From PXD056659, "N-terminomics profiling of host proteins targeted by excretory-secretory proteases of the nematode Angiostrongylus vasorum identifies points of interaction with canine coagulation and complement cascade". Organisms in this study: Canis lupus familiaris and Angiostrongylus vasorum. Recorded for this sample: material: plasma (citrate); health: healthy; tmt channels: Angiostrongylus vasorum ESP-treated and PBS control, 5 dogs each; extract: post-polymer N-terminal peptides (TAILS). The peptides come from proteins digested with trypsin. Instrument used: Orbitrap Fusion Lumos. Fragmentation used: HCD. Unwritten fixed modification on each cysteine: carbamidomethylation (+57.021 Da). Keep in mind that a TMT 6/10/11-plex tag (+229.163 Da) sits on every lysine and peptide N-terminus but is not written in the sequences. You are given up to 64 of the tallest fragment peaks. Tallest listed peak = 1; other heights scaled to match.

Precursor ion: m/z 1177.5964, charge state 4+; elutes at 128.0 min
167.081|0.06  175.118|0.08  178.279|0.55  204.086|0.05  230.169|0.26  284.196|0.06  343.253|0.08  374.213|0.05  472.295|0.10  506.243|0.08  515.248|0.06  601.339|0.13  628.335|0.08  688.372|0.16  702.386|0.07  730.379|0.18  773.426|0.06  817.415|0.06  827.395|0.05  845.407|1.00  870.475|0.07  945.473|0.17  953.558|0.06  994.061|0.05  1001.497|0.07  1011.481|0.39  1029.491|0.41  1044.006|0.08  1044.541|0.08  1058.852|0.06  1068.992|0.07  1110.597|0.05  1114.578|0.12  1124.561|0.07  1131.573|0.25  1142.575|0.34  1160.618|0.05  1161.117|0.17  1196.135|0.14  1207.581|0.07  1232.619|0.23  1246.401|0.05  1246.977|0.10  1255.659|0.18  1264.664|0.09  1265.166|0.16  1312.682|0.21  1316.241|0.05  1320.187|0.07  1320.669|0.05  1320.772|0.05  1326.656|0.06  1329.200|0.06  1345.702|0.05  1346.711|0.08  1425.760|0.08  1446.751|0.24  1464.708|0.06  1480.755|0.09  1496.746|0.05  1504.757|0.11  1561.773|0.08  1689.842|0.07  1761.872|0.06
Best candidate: LEEEDPSLLGLMQGYM[+15.9949]QHATKTAQDTLTSVQESQVAQR
Conf.: 0.50
Close rivals: LEEEDPSLLGLM[+15.9949]QGYMQHATKTAQDTLTSVQESQVAQR [0.45]
Labelled peaks, assuming the first: {"845.407": "b5", "1029.491": "b7", "1011.481": "b7-H2O", "1142.575": "b8", "230.169": "whole tag", "1131.573": "y10", "1446.751": "y13", "1232.619": "y11", "1312.682": "b10", "1255.659": "b9", "730.379": "b4", "945.473": "y8", "688.372": "y6", "1265.166": "y21²⁺ M+1", "1196.135": "y20²⁺", "601.339": "b3", "1114.578": "a8", "472.295": "b2", "1264.664": "y21²⁺", "343.253": "b1", "1346.711": "y12 M+1", "1425.760": "b11", "175.118": "y1", "1044.541": "y9", "1561.773": "y14", "1124.561": "b8-H2O", "1001.497": "a7", "702.386": "a4", "1320.187": "y22-NH3²⁺", "1689.842": "y15", "817.415": "y7", "1326.656": "y34³⁺", "284.196": "LLG internal", "374.213": "y3", "1160.618": "y19²⁺", "1345.702": "y12", "827.395": "b5-H2O"}